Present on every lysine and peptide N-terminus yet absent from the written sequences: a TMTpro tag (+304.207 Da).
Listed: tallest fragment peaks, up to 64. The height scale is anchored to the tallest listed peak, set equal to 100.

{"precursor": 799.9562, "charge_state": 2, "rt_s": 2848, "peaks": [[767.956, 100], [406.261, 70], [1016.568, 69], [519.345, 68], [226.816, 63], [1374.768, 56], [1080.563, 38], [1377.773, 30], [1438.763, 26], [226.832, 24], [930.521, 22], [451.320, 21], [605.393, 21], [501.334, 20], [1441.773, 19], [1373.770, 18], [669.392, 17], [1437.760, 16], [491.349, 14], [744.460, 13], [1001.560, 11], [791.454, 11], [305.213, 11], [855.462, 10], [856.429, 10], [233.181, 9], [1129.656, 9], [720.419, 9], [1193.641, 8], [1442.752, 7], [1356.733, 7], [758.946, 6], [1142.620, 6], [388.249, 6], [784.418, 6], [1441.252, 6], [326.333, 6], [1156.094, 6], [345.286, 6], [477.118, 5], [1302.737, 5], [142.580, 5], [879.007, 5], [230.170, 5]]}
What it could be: {"TIPQADAM[+15.9949]K": "99%"}
Modified residues: oxidation on M8; Theoretical neutral mass: 1597.8995 Da; Error: -1.0 ppm; Observed mass: 1597.898 Da; Order taken from the database: P3-Q4
Fragment ions: 451.32 y1, 669.39 y3, 784.42 y4, 855.46 y5, 1080.56 y7, 1193.64 y8, 406.26 b1, 519.35 b2, 744.46 b4, 930.52 b6, 1001.56 b7, 605.39 y3-CH4SO, 720.42 y4-CH4SO, 791.45 y5-CH4SO, 1016.57 y7-CH4SO, 1129.66 y8-CH4SO, 501.33 b2-H2O, 491.35 a2, 767.96 p-CH4SO++, 305.21 whole tag

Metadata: Digestion enzyme: trypsin. Acquisition was done on Orbitrap Fusion Lumos.